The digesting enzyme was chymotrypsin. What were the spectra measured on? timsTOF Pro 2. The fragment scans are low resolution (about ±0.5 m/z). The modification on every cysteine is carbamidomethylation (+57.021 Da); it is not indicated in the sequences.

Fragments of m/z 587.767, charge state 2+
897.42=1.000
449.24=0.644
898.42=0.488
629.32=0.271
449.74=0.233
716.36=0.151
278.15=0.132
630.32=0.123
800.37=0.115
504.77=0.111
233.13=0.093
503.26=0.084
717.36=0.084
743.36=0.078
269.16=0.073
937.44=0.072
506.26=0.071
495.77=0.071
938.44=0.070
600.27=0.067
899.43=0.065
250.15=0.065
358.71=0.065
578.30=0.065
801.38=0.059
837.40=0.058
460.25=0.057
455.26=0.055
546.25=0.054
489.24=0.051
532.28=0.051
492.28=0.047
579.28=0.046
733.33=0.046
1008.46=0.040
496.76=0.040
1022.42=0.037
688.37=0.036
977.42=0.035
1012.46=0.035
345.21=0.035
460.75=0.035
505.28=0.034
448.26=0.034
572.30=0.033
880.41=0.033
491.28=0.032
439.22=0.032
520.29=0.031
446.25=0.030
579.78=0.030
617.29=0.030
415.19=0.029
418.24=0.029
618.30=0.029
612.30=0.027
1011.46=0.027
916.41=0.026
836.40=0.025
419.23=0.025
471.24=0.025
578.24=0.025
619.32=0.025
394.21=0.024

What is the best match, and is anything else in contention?
YNPGNPHNVY [99%]

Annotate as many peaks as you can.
{"a2": 250.15, "b2": 278.15, "b4-NH3": 415.19, "y8(2+)": 449.24, "y9(2+)": 506.26, "y4": 532.28, "b5": 546.25, "y5-NH3": 612.30, "y5": 629.32, "y5 13C": 630.32, "y6": 743.36, "y7": 800.37, "y7 13C": 801.38, "y8-NH3": 880.41, "y8": 897.42, "y8 13C": 898.42, "y9": 1011.46}

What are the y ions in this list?
y4, y5, y6, y7, y8 and y9.

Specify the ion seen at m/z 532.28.
m/z 532.28 corresponds to y4, i.e. the last 4 residues (HNVY), charge 1+.

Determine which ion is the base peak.
Assignment for m/z 897.42: y8, i.e. the last 8 residues (PGNPHNVY), charge 1+.